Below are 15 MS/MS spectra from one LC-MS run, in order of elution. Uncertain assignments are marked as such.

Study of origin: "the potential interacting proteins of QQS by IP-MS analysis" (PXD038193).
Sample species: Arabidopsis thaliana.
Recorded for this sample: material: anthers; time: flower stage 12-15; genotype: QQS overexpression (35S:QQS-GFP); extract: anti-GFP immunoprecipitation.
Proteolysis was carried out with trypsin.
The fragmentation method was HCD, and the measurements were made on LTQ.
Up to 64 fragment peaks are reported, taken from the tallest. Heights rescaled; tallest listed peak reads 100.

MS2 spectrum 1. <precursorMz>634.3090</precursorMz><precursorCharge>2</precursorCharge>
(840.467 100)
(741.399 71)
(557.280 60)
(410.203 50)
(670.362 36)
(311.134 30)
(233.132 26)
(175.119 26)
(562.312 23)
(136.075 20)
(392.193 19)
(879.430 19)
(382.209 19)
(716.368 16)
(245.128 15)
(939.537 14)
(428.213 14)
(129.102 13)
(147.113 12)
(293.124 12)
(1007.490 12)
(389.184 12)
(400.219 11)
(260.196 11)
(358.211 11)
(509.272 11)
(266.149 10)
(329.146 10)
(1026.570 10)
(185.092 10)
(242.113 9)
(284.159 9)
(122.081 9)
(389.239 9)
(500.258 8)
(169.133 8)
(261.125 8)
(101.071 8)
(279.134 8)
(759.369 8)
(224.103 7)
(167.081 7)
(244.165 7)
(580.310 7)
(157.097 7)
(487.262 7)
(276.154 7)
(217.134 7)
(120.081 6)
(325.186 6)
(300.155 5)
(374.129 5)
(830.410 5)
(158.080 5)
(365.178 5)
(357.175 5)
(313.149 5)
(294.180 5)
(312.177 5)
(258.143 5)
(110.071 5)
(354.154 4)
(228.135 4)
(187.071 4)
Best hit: M[+15.9949]LQYGEQNIR (prob. 0.60)
Measured neutral mass: 1266.603 Da
Explained peaks: 101.071: imm Q, 136.075: imm Y, 175.119: y1, 233.132: a2, 261.125: b2, 325.186: b3-CH4SO, 389.184: b3, 716.368: y6, 879.430: y7, 1007.490: y8

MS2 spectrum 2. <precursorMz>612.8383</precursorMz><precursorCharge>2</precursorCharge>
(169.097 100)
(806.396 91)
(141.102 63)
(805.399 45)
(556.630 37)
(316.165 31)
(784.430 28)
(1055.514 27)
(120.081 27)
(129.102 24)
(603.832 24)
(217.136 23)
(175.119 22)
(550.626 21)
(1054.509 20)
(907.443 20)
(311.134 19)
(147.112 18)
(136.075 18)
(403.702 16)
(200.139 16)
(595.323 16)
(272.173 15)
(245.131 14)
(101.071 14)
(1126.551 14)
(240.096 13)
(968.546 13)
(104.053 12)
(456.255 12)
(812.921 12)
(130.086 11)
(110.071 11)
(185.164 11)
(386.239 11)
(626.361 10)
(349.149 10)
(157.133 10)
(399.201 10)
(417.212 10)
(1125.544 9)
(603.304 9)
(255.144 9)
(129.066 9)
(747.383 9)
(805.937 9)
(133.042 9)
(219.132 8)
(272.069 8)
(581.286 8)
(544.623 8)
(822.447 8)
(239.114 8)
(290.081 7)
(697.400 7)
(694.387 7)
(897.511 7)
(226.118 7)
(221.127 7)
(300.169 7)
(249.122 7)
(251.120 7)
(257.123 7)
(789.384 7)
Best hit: QQAISAGLPSPR (prob. 0.99)
Modifications: none
Calculated mass: 1223.6622 Da
Error: -0.2 ppm
Matched intensity: 19%
Cleavages seen: 8 of 11
Measured neutral mass: 1223.662 Da
Explained peaks: 101.071: a1, 175.119: y1, 239.114: b2-H2O, 240.096: b2-NH3, 255.144: y2-NH3, 257.123: b2, 272.173: y2, 300.169: a3, 311.134: b3-NH3, 456.255: y4, 603.832: parent-H2O 2+, 626.361: y6, 697.400: y7, 784.430: y8, 897.511: y9, 968.546: y10

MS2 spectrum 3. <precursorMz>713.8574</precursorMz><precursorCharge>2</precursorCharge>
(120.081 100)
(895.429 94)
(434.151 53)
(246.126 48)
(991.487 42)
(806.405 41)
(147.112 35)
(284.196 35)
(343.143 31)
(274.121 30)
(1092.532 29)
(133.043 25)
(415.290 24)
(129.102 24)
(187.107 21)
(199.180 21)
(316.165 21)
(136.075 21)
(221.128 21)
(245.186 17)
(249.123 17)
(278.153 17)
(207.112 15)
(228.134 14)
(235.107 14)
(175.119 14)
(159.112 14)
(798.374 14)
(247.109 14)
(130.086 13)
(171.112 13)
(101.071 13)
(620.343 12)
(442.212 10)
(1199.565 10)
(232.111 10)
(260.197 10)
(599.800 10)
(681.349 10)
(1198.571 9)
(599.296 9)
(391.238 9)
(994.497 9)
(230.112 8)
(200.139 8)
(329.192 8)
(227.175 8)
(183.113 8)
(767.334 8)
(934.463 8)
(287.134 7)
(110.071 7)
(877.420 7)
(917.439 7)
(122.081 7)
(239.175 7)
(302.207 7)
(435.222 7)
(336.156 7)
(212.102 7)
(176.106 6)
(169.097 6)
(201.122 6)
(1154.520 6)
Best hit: VSFTGQGETQLMK picked at isotope +1 (prob. 0.99)
Modifications: none
Calculated mass: 1424.6970 Da
Matched intensity: 37%
Cleavages seen: 9 of 12
Measured neutral mass: 1425.700 Da (M+1 peak)
Explained peaks: 101.071: imm Q, 120.081: imm F, 129.102: y1-H2O, 130.086: y1-NH3, 147.112: y1, 159.112: a2, 169.097: b2-H2O, 187.107: b2, 278.153: y2, 287.134: internal-TGQ, 316.165: b3-H2O, 336.156: internal-SFT, 391.238: y3, 435.222: b4, 620.343: y5, 806.405: y7, 917.439: y8-NH3, 934.463: y8, 991.487: y9, 1092.532: y10

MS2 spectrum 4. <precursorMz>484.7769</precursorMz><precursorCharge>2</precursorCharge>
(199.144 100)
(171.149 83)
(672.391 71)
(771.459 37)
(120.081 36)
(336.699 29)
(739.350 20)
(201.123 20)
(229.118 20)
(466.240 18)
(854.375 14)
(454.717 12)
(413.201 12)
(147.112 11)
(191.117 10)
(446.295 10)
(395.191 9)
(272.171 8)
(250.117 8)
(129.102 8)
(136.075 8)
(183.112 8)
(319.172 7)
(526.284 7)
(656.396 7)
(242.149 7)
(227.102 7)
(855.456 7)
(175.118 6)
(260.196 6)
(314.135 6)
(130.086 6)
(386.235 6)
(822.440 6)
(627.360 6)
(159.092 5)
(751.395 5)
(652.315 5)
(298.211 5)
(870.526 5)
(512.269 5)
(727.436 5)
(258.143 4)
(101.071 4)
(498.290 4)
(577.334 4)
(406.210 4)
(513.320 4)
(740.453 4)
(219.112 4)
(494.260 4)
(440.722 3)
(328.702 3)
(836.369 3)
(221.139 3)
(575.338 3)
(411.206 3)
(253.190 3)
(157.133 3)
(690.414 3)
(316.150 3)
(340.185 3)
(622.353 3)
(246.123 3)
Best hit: IDLNQIPR (prob. 0.80)
Measured neutral mass: 967.539 Da
Explained peaks: 101.071: imm Q, 175.118: y1, 201.123: a2, 229.118: b2, 272.171: y2, 513.320: y4, 627.360: y5, 740.453: y6, 855.456: y7

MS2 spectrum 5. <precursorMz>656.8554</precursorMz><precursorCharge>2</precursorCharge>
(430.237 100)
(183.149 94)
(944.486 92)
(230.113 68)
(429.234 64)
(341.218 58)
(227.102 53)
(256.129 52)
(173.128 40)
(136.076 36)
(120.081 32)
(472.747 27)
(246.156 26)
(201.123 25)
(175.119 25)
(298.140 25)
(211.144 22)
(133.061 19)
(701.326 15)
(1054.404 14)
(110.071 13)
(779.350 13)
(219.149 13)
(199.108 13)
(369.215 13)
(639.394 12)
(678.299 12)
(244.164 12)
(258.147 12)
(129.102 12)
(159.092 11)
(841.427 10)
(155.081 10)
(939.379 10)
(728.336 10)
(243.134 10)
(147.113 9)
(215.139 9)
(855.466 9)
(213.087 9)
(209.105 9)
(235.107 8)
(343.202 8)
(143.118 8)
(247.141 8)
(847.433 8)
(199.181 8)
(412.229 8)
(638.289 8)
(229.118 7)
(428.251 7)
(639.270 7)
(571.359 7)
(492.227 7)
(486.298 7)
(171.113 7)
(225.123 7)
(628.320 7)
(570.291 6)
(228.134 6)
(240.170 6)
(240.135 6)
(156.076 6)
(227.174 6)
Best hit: TGPIPGSLSQMPK (prob. 0.50)
Measured neutral mass: 1311.696 Da
Explained peaks: 129.102: y1-H2O, 147.113: y1, 228.134: a3, 244.164: y2, 256.129: b3, 341.218: a4, 369.215: b4, 472.747: y9 2+, 847.433: y8, 944.486: y9

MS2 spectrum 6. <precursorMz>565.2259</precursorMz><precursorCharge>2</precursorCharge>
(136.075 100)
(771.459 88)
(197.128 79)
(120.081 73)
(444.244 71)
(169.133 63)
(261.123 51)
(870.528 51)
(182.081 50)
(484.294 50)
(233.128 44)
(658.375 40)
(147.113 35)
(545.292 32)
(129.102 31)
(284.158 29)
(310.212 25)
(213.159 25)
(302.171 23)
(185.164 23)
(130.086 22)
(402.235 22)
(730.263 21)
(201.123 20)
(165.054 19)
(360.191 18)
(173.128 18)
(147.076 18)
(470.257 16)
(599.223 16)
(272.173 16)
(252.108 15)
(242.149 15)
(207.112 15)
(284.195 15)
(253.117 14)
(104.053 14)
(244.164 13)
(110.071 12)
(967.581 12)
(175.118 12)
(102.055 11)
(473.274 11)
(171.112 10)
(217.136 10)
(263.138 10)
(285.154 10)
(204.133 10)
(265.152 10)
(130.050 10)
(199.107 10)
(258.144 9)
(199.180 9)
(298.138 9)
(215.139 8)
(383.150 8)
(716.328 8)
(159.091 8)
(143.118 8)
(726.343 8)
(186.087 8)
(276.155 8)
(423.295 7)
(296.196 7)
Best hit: NHMSEMFAY (prob. 0.85)
Modifications: none
Calculated mass: 1128.4369 Da
Error: +0.3 ppm
Matched intensity: 22%
Cleavages seen: 6 of 8
Measured neutral mass: 1128.437 Da
Explained peaks: 102.055: imm E, 104.053: imm M, 110.071: imm H, 120.081: imm F, 136.075: imm Y, 182.081: y1, 252.108: b2, 253.117: y2, 383.150: b3, 599.223: b5, 730.263: b6

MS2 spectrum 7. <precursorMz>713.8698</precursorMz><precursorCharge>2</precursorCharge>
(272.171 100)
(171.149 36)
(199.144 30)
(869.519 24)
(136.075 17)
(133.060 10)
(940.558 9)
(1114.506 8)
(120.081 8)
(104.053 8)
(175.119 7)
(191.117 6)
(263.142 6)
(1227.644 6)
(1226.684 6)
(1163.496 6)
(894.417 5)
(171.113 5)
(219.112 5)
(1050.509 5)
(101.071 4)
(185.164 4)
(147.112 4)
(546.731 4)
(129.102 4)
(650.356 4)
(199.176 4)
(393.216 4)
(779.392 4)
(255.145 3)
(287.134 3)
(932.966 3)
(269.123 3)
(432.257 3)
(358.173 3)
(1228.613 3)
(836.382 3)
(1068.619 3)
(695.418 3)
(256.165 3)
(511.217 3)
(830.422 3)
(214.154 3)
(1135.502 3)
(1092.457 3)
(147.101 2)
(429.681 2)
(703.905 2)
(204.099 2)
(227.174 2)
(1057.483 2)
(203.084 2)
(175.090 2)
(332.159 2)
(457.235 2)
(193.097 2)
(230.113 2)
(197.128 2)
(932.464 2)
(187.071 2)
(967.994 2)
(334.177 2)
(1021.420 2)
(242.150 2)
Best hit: VVIGYDEGSIM[+15.9949]VK picked at isotope +1 (prob. 0.99)
Modifications: oxidation on M11
Calculated mass: 1424.7221 Da
Matched intensity: 31%
Cleavages seen: 8 of 12
Measured neutral mass: 1425.725 Da (M+1 peak)
Explained peaks: 104.053: imm M, 129.102: y1-H2O, 136.075: imm Y, 147.112: y1, 171.149: a2, 199.144: b2, 334.177: internal-IGY, 393.216: y3, 650.356: y6, 779.392: y7, 830.422: y8-CH4SO, 894.417: y8, 1050.509: y10-CH4SO, 1057.483: y9, 1114.506: y10

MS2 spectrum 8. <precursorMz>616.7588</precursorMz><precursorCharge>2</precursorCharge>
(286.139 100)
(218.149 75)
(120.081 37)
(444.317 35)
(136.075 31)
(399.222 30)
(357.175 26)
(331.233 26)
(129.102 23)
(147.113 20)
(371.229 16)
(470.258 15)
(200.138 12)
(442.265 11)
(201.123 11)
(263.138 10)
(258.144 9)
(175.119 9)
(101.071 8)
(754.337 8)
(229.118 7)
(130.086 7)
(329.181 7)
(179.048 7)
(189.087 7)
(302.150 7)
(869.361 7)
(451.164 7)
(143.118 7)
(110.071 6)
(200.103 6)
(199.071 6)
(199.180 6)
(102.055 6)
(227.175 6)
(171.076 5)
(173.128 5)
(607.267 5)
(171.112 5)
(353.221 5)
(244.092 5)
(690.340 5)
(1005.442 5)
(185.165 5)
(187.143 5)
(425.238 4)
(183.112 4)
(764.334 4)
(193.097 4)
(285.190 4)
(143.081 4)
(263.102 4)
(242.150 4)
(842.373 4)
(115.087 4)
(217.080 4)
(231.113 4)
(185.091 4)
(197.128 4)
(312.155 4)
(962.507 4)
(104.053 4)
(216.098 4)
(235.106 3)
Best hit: ESFDFRPGM[+15.9949]M (prob. 0.65) or ESFDFRPGMM[+15.9949] (prob. 0.10)
Measured neutral mass: 1231.503 Da
Explained peaks (first sequence): 102.055: a1, 104.053: imm M, 120.081: imm F, 189.087: a2, 199.071: b2-H2O, 217.080: b2, 451.164: y4, 607.267: y5, 690.340: y6-CH4SO, 754.337: y6, 764.334: b6-H2O, 869.361: y7

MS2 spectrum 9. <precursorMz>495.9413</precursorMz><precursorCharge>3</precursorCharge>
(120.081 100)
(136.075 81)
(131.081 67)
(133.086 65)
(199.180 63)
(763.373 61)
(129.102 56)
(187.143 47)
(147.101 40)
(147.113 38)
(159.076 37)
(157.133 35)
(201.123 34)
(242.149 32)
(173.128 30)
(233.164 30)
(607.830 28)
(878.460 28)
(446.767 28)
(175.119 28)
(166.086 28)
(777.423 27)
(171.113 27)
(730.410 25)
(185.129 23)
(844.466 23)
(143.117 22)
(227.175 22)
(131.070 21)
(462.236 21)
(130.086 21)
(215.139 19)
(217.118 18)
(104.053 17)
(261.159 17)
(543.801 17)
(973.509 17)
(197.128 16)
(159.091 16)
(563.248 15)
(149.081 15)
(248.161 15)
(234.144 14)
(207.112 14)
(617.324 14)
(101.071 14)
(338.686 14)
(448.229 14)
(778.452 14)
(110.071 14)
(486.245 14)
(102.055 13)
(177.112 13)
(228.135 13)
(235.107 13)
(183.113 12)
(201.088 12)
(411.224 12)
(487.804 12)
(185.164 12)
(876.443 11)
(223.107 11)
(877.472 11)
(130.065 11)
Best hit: SAIGALEGAHFLATK (prob. 0.95)
Modifications: none
Calculated mass: 1484.7987 Da
Error: +2.2 ppm
Matched intensity: 29%
Cleavages seen: 7 of 14
Measured neutral mass: 1484.802 Da
Explained peaks: 102.055: imm E, 110.071: imm H, 120.081: imm F, 129.102: y1-H2O, 130.086: y1-NH3, 131.081: a2, 147.113: y1, 159.076: b2, 242.149: internal-AIG, 248.161: y2, 543.801: y10 2+, 607.830: y12 2+, 844.466: y8, 973.509: y9

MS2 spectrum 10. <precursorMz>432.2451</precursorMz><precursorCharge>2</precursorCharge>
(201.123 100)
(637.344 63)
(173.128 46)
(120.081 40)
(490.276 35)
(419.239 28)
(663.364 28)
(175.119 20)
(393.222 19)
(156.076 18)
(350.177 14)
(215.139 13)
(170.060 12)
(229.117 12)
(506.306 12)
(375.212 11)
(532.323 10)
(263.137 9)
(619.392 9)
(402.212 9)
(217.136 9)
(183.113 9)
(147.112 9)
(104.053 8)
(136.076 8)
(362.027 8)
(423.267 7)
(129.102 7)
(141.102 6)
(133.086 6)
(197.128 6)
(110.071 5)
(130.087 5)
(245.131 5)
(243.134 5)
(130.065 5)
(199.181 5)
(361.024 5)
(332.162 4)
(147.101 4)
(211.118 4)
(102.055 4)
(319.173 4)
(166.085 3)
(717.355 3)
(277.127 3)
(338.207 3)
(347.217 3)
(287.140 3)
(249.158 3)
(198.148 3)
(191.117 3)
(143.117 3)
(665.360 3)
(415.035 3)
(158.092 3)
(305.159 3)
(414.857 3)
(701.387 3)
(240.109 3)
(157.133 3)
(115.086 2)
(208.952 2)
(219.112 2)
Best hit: SLMIPFR (prob. 0.75) or ISMLFPR (prob. 0.15)
Measured neutral mass: 862.476 Da
Explained peaks (first sequence): 104.053: imm M, 120.081: imm F, 158.092: y1-NH3, 173.128: a2, 175.119: y1, 183.113: b2-H2O, 201.123: b2, 217.136: internal-LM-CO, 245.131: internal-LM, 305.159: y2-NH3, 332.162: b3, 402.212: y3-NH3, 419.239: y3, 532.323: y4, 663.364: y5

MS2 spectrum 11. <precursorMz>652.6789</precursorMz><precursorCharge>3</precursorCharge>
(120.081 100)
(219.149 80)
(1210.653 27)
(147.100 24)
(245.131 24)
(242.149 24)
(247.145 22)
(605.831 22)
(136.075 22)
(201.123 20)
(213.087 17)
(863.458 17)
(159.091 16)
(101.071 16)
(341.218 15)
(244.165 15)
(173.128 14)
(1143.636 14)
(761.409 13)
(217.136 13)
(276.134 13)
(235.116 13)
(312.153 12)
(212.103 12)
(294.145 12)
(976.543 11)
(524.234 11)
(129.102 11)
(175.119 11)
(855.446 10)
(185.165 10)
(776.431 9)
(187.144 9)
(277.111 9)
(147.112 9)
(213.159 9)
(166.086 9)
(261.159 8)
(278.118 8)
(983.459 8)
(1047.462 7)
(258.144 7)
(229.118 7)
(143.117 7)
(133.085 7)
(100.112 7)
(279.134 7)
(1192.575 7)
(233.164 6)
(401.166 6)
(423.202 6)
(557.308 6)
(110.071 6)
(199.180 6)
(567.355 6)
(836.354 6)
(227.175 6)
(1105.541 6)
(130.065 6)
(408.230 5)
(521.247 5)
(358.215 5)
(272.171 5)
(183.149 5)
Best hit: FVTSPDVPHLSPVEIYR (prob. 0.99)
Modifications: none
Calculated mass: 1955.0153 Da
Error: -0.2 ppm
Matched intensity: 50%
Cleavages seen: 8 of 16
Measured neutral mass: 1955.015 Da
Explained peaks: 110.071: imm H, 120.081: imm F, 136.075: imm Y, 173.128: internal-VT-CO, 175.119: y1, 201.123: internal-VT, 213.087: internal-PD, 219.149: a2, 229.118: internal-VE, 247.145: b2, 312.153: internal-PDV, 401.166: internal-TSPD, 557.308: y9 2+, 605.831: y10 2+, 761.409: y13 2+, 776.431: y6, 855.446: y15 2+, 863.458: y7, 976.543: y8, 1210.653: y10

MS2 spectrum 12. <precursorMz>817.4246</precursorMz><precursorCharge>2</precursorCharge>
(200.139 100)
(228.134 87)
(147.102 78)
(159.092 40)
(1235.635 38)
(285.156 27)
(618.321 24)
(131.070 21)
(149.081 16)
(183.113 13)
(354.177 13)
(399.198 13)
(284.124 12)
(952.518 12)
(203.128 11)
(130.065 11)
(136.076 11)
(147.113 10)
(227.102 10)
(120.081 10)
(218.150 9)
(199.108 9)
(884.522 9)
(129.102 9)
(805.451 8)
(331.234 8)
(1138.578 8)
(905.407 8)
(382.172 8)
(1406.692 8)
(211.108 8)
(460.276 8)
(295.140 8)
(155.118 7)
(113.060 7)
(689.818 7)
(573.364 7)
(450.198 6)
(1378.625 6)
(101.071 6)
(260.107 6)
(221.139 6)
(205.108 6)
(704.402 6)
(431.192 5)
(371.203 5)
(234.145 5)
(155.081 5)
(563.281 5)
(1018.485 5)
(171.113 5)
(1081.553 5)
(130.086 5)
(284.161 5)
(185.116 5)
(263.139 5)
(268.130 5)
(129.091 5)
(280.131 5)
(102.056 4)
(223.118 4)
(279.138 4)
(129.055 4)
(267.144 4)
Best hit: NLGNPGEFTMLELAK (prob. 0.90)
Modifications: none
Calculated mass: 1632.8181 Da
Error: +10.1 ppm
Matched intensity: 56%
Cleavages seen: 13 of 14
Measured neutral mass: 1632.835 Da
Explained peaks: 102.056: imm E, 120.081: imm F, 129.102: y1-H2O, 130.086: y1-NH3, 147.113: y1, 155.081: internal-PG, 171.113: internal-LG, 200.139: a2, 211.108: b2-NH3, 218.150: y2, 228.134: b2, 267.144: b3-H2O, 268.130: b3-NH3, 284.124: internal-PGE, 285.156: b3, 331.234: y3, 371.203: a4, 382.172: b4-NH3, 399.198: b4, 431.192: internal-PGEF, 460.276: y4, 573.364: y5, 618.321: y11 2+, 704.402: y6, 805.451: y7, 952.518: y8, 1081.553: y9, 1138.578: y10, 1235.635: y11, 1406.692: y13

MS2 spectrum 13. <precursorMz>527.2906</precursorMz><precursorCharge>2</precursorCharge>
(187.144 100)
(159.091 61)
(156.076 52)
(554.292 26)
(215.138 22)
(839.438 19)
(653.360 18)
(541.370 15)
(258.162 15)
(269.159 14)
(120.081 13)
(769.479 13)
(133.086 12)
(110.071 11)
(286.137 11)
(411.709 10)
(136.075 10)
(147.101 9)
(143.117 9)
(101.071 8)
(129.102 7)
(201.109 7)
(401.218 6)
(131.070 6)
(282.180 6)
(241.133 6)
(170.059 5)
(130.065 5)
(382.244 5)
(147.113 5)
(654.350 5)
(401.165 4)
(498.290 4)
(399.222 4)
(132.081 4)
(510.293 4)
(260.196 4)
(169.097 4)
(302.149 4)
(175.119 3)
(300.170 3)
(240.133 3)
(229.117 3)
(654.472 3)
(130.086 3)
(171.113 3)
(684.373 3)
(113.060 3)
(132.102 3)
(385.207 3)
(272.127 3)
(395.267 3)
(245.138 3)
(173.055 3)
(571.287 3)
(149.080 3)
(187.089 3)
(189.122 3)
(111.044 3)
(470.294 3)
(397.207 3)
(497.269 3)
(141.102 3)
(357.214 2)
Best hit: TLWVGDLLH (prob. 0.99)
Modifications: none
Calculated mass: 1052.5655 Da
Error: +1.1 ppm
Matched intensity: 60%
Cleavages seen: 7 of 8
Measured neutral mass: 1052.567 Da
Explained peaks: 110.071: imm H, 156.076: y1, 159.091: imm W, 173.055: internal-GD, 187.144: a2, 215.138: b2, 229.117: internal-DL, 240.133: y4-H2O 2+, 269.159: y2, 286.137: internal-GDL, 300.170: internal-LW, 382.244: y3, 385.207: internal-VGDL, 399.222: internal-GDLL, 401.218: b3, 497.269: y4, 554.292: y5, 653.360: y6, 839.438: y7

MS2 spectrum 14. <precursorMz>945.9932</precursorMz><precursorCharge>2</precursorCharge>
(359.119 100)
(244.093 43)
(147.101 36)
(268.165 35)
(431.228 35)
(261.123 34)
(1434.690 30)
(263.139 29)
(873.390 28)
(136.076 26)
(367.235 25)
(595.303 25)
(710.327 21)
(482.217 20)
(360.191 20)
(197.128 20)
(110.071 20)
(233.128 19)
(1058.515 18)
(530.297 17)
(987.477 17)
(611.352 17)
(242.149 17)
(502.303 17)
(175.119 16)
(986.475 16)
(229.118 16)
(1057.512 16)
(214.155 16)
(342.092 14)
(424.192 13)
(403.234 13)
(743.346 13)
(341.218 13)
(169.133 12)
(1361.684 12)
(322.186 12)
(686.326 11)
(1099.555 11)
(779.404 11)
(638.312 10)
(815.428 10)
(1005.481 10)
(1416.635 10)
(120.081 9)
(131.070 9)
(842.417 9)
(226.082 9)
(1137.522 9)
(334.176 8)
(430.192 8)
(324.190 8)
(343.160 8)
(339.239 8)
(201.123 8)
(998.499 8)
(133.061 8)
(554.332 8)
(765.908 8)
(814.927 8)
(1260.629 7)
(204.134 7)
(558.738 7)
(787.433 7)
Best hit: YPVAVTGVVGYVGTGHAPF (prob. 0.98)
Modifications: none
Calculated mass: 1889.9676 Da
Error: +2.3 ppm
Matched intensity: 35%
Cleavages seen: 10 of 18
Measured neutral mass: 1889.972 Da
Explained peaks: 110.071: imm H, 120.081: imm F, 136.076: imm Y, 233.128: a2, 261.123: b2, 263.139: y2, 268.165: internal-PVA, 334.176: y3, 360.191: b3, 367.235: internal-PVAV, 403.234: a4, 431.228: b4, 502.303: a5, 530.297: b5, 686.326: y7, 779.404: b16 2+, 787.433: b8, 814.927: b17 2+, 815.428: b17 2+ iso1, 1005.481: y10, 1260.629: y13, 1361.684: y14

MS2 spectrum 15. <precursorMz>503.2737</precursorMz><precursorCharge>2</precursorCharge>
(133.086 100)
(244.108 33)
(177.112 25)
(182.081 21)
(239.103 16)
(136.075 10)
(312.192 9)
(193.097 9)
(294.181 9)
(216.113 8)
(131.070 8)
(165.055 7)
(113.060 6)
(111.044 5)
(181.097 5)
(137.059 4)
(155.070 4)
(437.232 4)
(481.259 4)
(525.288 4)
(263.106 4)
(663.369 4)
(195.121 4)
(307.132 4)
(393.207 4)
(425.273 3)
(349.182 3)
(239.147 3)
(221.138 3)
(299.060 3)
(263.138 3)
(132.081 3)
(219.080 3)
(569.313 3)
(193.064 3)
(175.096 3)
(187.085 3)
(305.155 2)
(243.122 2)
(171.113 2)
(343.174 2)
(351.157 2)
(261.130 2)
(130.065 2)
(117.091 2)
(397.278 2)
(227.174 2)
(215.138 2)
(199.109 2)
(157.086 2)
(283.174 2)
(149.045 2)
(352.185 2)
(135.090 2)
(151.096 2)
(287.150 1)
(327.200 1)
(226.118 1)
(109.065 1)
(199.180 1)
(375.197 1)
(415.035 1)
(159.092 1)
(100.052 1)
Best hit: GWVPTLLGY (prob. 0.98)
Modifications: none
Calculated mass: 1004.5331 Da
Error: -0.3 ppm
Matched intensity: 30%
Cleavages seen: 5 of 8
Protein's organism: Arabidopsis thaliana
Measured neutral mass: 1004.533 Da
Explained peaks: 136.075: imm Y, 159.092: imm W, 182.081: y1, 216.113: a2, 239.103: y2, 244.108: b2, 294.181: internal-PTL-H2O, 312.192: internal-PTL, 343.174: b3, 352.185: y3, 425.273: internal-PTLL, 663.369: y6